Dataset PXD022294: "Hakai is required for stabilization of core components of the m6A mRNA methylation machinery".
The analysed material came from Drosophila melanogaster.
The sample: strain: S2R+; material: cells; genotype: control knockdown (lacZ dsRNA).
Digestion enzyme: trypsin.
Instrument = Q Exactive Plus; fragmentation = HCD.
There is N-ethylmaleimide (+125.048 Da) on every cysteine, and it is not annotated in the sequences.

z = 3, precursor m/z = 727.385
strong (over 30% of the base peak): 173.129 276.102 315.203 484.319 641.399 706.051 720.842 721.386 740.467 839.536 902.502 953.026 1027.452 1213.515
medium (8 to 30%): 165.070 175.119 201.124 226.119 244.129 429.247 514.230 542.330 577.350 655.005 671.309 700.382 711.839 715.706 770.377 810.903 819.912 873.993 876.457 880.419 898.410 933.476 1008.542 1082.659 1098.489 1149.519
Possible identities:
#1 M[Oxidation]QTGHVEVEADKVVVLNPAK (prob. 0.99)
Modifications: oxidation on M1
Intensity explained: 85%
Protein: Aspartyl-tRNA synthetase, mitochondrial, isoform D (AspRS-m, M9PDL2)
Residues the ladder does not order: M1-Q2, H5-V8, P18-K20
Interpreted peaks:
201.124	y2-NH3
244.129	internal DK
276.102	b2
315.203	y3
429.247	y4
484.319	y9²⁺
514.230	b9²⁺
542.330	y5
577.350	y11²⁺
641.399	y6
671.309	b12²⁺
706.051	prec-CH4SO³⁺
711.839	b13-H2O²⁺
720.842	b13²⁺
721.386	prec-H2O³⁺
740.467	y7
770.377	b14²⁺
810.903	b15-H2O²⁺
819.912	b15²⁺
839.536	y8
873.993	y16²⁺
876.457	b16²⁺
898.410	b8
902.502	y17²⁺
933.476	b17²⁺
953.026	y18²⁺
1008.542	y19-NH3²⁺
1027.452	b9
1082.659	y10
1098.489	b10
1149.519	b11-CH4SO
1213.515	b11